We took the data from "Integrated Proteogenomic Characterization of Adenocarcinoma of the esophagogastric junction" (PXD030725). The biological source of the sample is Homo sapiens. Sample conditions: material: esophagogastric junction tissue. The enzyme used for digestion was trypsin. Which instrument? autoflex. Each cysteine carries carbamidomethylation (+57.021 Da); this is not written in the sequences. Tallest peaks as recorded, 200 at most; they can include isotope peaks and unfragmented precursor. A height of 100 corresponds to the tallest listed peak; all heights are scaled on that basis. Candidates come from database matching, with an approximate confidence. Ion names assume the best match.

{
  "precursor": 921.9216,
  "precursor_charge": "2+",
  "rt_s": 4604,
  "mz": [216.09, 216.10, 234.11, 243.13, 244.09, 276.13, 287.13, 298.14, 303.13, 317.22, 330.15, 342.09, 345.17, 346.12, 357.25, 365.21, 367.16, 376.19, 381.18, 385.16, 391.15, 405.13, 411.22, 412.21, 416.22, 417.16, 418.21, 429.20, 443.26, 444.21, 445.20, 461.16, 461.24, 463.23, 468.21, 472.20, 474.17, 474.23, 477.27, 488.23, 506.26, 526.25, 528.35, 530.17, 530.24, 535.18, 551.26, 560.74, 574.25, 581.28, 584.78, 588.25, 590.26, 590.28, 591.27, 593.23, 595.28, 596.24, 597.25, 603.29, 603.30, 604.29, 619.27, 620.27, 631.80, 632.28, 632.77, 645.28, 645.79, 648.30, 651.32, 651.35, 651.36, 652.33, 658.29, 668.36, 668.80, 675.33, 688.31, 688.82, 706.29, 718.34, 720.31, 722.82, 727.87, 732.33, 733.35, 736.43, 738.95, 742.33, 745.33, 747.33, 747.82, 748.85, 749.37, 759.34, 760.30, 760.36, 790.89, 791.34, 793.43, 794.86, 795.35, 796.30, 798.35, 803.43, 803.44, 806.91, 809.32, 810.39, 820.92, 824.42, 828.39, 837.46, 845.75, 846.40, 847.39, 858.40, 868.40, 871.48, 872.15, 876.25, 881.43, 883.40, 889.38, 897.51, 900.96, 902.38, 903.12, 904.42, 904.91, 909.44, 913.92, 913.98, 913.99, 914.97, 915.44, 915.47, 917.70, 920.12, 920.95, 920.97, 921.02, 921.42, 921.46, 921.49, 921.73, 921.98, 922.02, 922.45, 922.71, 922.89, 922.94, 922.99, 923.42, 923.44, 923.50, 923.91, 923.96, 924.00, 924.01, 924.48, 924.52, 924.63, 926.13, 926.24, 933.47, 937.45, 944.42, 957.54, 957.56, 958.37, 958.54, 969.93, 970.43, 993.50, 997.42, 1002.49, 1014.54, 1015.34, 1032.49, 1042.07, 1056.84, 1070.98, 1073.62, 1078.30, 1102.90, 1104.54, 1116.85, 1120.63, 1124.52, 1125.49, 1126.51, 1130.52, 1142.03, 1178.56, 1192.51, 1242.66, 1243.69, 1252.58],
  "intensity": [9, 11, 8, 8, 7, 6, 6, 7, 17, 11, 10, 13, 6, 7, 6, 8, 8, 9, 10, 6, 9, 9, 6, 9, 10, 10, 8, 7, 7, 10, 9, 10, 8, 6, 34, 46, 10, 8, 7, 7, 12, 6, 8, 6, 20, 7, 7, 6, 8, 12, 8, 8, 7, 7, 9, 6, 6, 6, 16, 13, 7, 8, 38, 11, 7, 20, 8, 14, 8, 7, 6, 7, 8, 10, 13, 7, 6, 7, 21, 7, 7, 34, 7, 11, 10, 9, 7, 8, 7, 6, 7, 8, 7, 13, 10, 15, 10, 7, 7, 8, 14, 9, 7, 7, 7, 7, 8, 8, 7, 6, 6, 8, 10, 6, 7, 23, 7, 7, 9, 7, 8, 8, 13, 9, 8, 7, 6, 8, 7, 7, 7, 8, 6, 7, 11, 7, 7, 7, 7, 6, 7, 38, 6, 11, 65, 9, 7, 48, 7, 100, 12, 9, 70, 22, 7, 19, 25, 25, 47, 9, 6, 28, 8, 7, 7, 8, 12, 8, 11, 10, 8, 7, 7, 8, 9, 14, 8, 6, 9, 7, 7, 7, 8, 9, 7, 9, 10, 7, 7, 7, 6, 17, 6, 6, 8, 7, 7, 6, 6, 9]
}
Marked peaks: 381.18 [y4] | 468.21 [y5 +S] | 581.28 [y6 +L] | 652.33 [y7 +A] | 883.40 [y9 +CA] | 997.42 [y10 +N] | 1125.49 [y11 +Q] | 244.09 [b2 +DQ] | 472.20 [b4 +DL] | 619.27 [b5 +F] | 718.34 [b6 +V] | 846.40 [b7 +Q] | 276.13 [y3-H2O] | 342.09 [b3-NH3] | 828.39 [b7-H2O] | 216.10 [a2] | 444.21 [a4] | 345.17 [int. LSSG] | 346.12 [int. NCA] | 376.19 [int. DLF] | 417.16 [int. NCAA] | 474.17 [int. QNCA]
Possible identities: {"DQDLFVQNCAALSSGAF": 0.99}
Elemental formula: C79H119N21O28S | Calculated monoisotopic mass: 1841.8254 Da | Share of listed intensity explained: 15% | Backbone bonds with an ion: 10 of 16 | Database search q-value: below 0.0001 | Order not fixed by the main ion series: D1-Q2, D3-L4, C9-A10, S14-F17